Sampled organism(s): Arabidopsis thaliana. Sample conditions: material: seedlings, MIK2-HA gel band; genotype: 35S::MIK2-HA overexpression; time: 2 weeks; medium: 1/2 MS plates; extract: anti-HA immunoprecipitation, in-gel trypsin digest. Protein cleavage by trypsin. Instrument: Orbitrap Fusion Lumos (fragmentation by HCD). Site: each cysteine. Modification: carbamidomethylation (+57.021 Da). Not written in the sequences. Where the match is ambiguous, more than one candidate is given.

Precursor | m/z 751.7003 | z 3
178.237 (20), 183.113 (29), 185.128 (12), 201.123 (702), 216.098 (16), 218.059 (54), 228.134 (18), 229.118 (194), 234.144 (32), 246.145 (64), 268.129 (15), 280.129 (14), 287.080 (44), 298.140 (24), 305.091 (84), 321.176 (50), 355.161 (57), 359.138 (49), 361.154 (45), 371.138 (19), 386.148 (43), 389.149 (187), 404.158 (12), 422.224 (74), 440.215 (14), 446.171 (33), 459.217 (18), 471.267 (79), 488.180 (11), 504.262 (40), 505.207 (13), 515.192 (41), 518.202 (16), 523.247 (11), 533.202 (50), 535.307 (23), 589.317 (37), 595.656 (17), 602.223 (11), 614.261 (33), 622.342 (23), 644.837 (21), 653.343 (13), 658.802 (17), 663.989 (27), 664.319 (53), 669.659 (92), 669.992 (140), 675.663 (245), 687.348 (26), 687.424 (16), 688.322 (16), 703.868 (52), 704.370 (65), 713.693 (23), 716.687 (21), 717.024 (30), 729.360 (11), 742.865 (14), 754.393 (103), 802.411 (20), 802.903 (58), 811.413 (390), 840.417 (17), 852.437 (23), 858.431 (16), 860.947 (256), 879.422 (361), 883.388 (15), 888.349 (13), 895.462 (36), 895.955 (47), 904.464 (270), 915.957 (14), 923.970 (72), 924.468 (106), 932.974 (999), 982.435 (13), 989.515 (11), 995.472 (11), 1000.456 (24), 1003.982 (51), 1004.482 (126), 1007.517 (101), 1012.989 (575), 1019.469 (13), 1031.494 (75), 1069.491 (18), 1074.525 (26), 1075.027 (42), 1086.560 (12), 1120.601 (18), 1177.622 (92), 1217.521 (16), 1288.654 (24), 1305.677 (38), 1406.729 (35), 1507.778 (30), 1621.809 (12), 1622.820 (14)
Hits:
#1 DLCGSVNTTQGLKPCSITSSK: 99%
Chemical formula: C91H157N27O35S2 | Precursor mass error: +0.6 ppm | Explained intensity: 82% | Cleavages seen: 17 of 20 | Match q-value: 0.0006 | Precursor neutral mass: 2252.079 Da
Ion assignments: y18++ at 932.97 | a2+ at 201.12 | y19++ at 1012.99 | y15++ at 811.41 | y8+ at 879.42 | y17++ at 904.46 | y16++ at 860.95 | y19+++ at 675.66 | b2+ at 229.12 | b3+ at 389.15 | y19-NH3++ at 1004.48 | y18-NH3++ at 924.47 | y14++ at 754.39 | y9+ at 1007.52 | y11+ at 1177.62 | internal CGS at 305.09 | y4+ at 422.22 | y18-H2O++ at 923.97 | y13++ 13C at 704.37 | y15-NH3++ at 802.90 | internal CG at 218.06 | y13++ at 703.87 | y19-H2O++ at 1003.98 | b5+ at 533.20 | y3+ at 321.18 | y17-NH3++ at 895.96 | a3+ at 361.15 | internal CGS-H2O at 287.08 | b5-H2O+ at 515.19 | y9++ at 504.26 | y12+ at 1305.68 | y11++ at 589.32 | y17-H2O++ at 895.46 | y13+ at 1406.73 | b6-H2O+ at 614.26 | b4+ at 446.17 | y2+ at 234.14 | y14+ at 1507.78 | y12-NH3+ at 1288.65 | y5+ at 535.31 | y16-NH3++ at 852.44 | y6+ at 622.34 | y12-NH3++ at 644.84 | y15-H2O++ at 802.41 | b3-H2O+ at 371.14 | y10+ at 1120.60 | internal NT at 216.10 | y15+ 13C at 1622.82 | y8++ at 440.22 | y12++ at 653.34 | a5+ at 505.21 | internal CGSV at 404.16 | y15+ at 1621.81 | y9-H2O+ at 989.52